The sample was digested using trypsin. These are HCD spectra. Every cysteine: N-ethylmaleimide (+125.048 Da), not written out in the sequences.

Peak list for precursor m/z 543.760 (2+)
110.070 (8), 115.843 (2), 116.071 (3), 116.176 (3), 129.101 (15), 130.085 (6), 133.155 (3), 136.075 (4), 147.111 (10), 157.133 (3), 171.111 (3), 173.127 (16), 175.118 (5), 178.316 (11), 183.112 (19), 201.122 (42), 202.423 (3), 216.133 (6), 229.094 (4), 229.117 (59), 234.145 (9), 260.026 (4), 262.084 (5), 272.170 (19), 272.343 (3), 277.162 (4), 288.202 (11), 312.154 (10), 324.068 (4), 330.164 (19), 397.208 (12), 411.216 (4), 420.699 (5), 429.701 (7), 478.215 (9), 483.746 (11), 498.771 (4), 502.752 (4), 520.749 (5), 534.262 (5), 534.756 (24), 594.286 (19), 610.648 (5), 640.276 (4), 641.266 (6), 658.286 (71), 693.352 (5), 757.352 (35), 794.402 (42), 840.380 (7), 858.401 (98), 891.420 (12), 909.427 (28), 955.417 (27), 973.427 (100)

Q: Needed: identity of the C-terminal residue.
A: Lysine (K)

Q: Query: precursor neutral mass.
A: 1085.505 Da, calculated as (m/z − 1.00728) × 2.

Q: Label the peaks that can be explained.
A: y1-H2O at 129.101, y1-NH3 at 130.085, immonium Y at 136.075, y1 at 147.111, a2 at 201.122, y2-H2O at 216.133, b2 at 229.117, y2 at 234.145, NM[Oxidation] internal at 262.084, b3-H2O at 312.154, b3 at 330.164, y3 at 397.208, b4-H2O at 411.216, y7-H2O++ at 420.699, y7++ at 429.701, y8-H2O++ at 478.215, precursor-H2O++ at 534.756, y5-CH4SO at 594.286, y5-H2O at 640.276, y5-NH3 at 641.266, y5 at 658.286, y6-CH4SO at 693.352, y6 at 757.352, y7-CH4SO at 794.402, y7-H2O at 840.380, y7 at 858.401, y8-CH4SO at 909.427, y8-H2O at 955.417, y8 at 973.427

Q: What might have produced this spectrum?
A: IDTVNM[Oxidation]YSK [0.99]